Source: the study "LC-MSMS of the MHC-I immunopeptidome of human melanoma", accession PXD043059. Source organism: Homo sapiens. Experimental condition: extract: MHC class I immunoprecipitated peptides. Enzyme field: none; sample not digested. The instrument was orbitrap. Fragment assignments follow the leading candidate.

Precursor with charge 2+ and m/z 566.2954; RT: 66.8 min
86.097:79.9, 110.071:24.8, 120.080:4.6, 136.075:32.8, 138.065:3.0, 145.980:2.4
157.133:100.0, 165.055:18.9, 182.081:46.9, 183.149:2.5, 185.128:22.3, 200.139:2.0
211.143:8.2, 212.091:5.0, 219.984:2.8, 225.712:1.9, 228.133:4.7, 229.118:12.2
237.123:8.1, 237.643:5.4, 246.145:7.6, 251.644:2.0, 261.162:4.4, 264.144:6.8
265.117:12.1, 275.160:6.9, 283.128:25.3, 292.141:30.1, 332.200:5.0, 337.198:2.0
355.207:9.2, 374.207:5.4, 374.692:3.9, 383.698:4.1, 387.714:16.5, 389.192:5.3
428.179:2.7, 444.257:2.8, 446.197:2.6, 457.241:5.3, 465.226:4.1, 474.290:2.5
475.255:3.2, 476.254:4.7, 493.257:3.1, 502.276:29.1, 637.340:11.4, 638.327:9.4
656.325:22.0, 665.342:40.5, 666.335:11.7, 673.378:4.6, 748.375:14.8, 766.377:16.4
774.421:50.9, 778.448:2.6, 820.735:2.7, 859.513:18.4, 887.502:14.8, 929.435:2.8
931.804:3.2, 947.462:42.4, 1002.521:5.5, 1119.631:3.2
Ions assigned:
182.081  y(1) +Y
283.128  y(2) +T
446.197  y(3) +Y
656.325  y(5) +PL
947.462  y(8) +PGH
185.128  b(2) +AL
476.254  b(5) +PGH
265.117  y(2)-18
428.179  y(3)-18
638.327  y(5)-18
465.226  y(8)-18^2+
157.133  a(2)
183.149  internal LP-28
211.143  internal LP
292.141  internal PGH
374.207  internal PLY
389.192  internal PGHP
475.255  internal PLYT
502.276  internal PGHPL
665.342  internal PGHPLY
86.097  imm. L/I
110.071  imm. H
136.075  imm. Y
Match: ALPGHPLYTY
Reliability: very strong
Formula: C55H78N12O14 | Calculated monoisotopic mass: 1130.5760 Da | Matched intensity: 64% | Backbone bonds with an ion: 5 of 9 | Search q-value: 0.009 | Taxon: Homo sapiens